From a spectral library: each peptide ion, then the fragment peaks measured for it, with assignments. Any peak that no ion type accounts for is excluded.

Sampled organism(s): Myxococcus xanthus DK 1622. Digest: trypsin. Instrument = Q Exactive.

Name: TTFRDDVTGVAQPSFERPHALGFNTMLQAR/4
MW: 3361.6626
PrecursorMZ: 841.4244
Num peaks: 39
374.214 19 y3
487.300 30 y4
488.231 75 b9-H2O^2
497.237 79 b9^2
537.766 22 b10-H2O^2
546.773 59 b10^2
573.288 23 b11-H2O^2
582.286 22 b11^2
617.300 23 internal PSFER
618.340 36 y5
691.354 98 y18^3
719.387 42 y6
736.326 63 b6
806.430 33 y14^2
833.429 54 y7
835.395 67 b7
870.954 19 y15^2
936.444 60 b8
944.487 39 y16^2
980.497 20 y8
988.001 89 y17^2
993.464 411 b9
1027.533 29 y18-H2O^2
1028.021 76 y18-NH3^2
1036.529 999 y18^2
1064.532 72 a10
1091.547 20 y19-H2O^2
1092.050 77 y19-NH3^2
1092.537 244 b10
1100.555 105 y19^2
1127.562 36 y20-NH3^2
1135.568 39 a11
1136.076 101 y20^2
1136.576 154 y20^2 isotope
1150.596 33 y10
1163.571 186 b11
1263.633 26 a12
1291.628 108 b12
1455.758 27 y13
Match confidence: 0.99